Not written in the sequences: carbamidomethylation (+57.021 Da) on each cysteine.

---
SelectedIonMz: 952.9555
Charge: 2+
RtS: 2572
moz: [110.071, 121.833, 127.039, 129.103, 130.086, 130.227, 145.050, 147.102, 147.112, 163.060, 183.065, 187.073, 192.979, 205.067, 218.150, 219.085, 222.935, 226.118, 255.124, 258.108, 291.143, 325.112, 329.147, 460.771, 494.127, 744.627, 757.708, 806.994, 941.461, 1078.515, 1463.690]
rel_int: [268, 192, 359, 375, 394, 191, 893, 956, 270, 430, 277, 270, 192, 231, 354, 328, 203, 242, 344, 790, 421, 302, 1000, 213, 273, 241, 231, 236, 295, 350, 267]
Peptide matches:
  DAAALEQQHSTFDTTAAK (prob. 90%)
Mods: none | Molecular formula: C80H125N23O31 | Theoretical neutral mass: 1903.8912 Da | Precursor mass error: +2.8 ppm | Share of listed intensity explained: 41% | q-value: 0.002 | From protein: Uncharacterized protein (CHLRE_12g529700v5, A0A2K3D4Q8) | Protein's organism: Chlamydomonas reinhardtii | Measured neutral mass: 1903.896 Da | Residues the ladder does not order: D1-A2, E6-Q8, S10-A16
Ion assignments:
H immonium 110.071
y1-H2O 129.103
y1-NH3 130.086
y1 147.112
b2 187.073
y2 218.150
b3 258.108
b4 329.147
y9 941.461
y10 1078.515
y13 1463.690

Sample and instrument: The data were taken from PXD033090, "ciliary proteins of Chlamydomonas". The biological source of the sample is Chlamydomonas reinhardtii. Cilia isolated by pH shock deciliation and sucrose gradient; RIPA lysis, acetone precipitation, reduction/alkylation, trypsin digestion in SDC; nano-LC C18 (EASY-nLC1200) on Q Exactive HF-X, DDA top 20 HCD; label-free quantification. Experimental condition: strain: 21gr (CC-1690, mt+); genotype: wild type; material: cilia. The digestion used trypsin. Fragmented by HCD.